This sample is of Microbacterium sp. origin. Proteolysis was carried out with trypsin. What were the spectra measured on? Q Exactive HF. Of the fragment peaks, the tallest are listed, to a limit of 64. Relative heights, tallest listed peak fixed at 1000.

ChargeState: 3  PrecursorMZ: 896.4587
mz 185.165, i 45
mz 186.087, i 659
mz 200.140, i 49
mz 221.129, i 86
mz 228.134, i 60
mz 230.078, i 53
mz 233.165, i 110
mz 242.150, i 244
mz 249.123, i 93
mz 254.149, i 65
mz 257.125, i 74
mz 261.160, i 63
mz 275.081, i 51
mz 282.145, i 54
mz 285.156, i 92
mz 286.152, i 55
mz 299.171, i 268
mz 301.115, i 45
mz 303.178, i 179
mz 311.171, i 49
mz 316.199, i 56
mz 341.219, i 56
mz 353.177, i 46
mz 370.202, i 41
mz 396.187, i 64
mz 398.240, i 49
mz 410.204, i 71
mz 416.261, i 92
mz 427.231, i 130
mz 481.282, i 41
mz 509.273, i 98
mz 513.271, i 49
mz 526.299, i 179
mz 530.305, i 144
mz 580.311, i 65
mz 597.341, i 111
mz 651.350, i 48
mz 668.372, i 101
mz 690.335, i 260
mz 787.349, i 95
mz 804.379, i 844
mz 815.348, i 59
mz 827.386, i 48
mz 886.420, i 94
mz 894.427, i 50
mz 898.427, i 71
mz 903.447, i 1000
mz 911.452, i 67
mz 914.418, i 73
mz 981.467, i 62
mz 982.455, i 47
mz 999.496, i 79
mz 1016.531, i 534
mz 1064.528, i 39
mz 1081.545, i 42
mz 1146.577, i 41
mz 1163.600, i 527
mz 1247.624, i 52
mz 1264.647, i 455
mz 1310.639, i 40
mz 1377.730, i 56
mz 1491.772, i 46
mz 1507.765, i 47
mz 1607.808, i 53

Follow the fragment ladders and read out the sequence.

The neutral mass is 2686.354 Da for the 3+ precursor at m/z 896.4587.

y ladder (C-terminus first), start = water + proton (19.018):
y2 303.178: +284.160 = possibly Q + R
y3 416.261: +113.083 = L/I
y4 530.305: +114.044 = N
y5 690.335: +160.030 = C(+57.02)
y6 804.379: +114.044 = N
y7 903.447: +99.068 = V
y8 1016.531: +113.084 = L/I
y9 1163.600: +147.069 = F
y10 1264.647: +101.047 = T
y11 1377.730: +113.083 = L/I
y12 1491.772: +114.042 = N
How far from the last y ion to MH+? 1195.59 = an unassigned stretch

Reading the b ions from the N-terminus, with a proton (1.007) as the start:
b2 186.087: +185.080 = possibly A + N, or G + Q
b3 299.171: +113.084 = L/I
b4 427.231: +128.060 = Q
b5 526.299: +99.068 = V
b6 597.341: +71.042 = A
b7 668.372: +71.031 = A
b9 911.452: +243.080 = possibly D + Q, or E + N
b? 1310.639: +399.187 = an unassigned stretch

From b 911.452, y 1491.772 and the neutral mass: 285.14 = possibly E + R, or V + W

Result: {185.080}LQVAA{243.080}{285.14}NLTFLVNC(+57.02)NL{284.160}, incomplete where a mass is shown. Leu and Ile weigh the same, so both are written L.

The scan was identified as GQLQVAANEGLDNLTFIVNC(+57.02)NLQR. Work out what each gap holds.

The gap of 185.080 is GQ, calculated 185.080.
The gap of 243.080 is NE, calculated 243.086.
The gap of 285.14 is GLD, calculated 285.132.
The gap of 284.160 is QR, calculated 284.160.
Its calculated mass is 2686.350 Da, and the precursor gives 2686.354.

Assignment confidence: 0.99
Fragment assignments: 903.447 = y7, 804.379 = y6, 186.087 = b2, 1016.531 = y8, 1163.600 = y9, 1264.647 = y10, 299.171 = b3, 690.335 = y5, 242.150 = int(QL), 303.178 = y2, 526.299 = b5, 530.305 = y4, 427.231 = b4, 597.341 = b6, 233.165 = int(FI-28), 668.372 = b7, 509.273 = b5-17, 787.349 = y6-17, 886.420 = y7-17, 249.123 = int(TF), 416.261 = y3, 221.129 = int(TF-28), 999.496 = y8-17, 257.125 = int(AAN), 410.204 = b4-17, 911.452 = b9, 580.311 = b6-17, 261.160 = int(FI), 228.134 = int(QV), 1377.730 = y11, 341.219 = int(LQV), 286.152 = y2-17, 282.145 = b3-17, 230.078 = int(DN), 1247.624 = y10-17, 275.081 = int(NC(+57.02)), 894.427 = b9-17, 200.140 = int(QV-28), 651.350 = b7-17, 1491.772 = y12, 301.115 = int(NEG), 1146.577 = y9-17, 1310.639 = b13, 1064.528 = b11-17